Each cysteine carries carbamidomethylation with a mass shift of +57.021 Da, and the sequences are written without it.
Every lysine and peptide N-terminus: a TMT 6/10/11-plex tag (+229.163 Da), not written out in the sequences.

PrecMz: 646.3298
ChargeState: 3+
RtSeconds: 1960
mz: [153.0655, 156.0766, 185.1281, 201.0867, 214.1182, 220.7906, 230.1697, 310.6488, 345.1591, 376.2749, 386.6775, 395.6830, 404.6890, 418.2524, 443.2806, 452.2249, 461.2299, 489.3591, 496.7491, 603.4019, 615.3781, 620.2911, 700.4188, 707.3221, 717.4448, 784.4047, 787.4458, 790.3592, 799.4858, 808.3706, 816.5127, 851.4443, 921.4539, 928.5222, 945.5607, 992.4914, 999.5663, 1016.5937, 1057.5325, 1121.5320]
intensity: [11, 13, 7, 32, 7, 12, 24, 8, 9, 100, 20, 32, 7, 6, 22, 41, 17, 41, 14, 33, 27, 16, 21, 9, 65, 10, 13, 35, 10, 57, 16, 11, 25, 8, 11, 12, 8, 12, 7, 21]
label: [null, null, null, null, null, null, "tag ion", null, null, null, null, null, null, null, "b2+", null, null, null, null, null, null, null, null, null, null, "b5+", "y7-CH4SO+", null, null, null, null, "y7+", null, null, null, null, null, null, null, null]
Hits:
#1 NVPEDSNTPTFAM(ox)LR, uncertain, 60%
Precursor neutral mass: 1935.968 Da
Likely also present: GAM(ox)DSTIAEVNNLK [z=3] - 376.2749 [y1+]; 489.3591 [y2+]; 603.4019 [y3+]; 620.2911 [b4+]; 707.3221 [b5+]; 717.4448 [y4+]; 808.3706 [b6+]; 816.5127 [y5+]; 921.4539 [b7+]; 945.5607 [y6+]; 992.4914 [b8+]; 1016.5937 [y7+]; 1121.5320 [b9+]

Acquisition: Organism: Oceanidesulfovibrio marinus. Sample conditions: run type: fraction series; strain: CS1; material: cells. Digest: trypsin. How were the spectra acquired? On Q Exactive Plus, using HCD.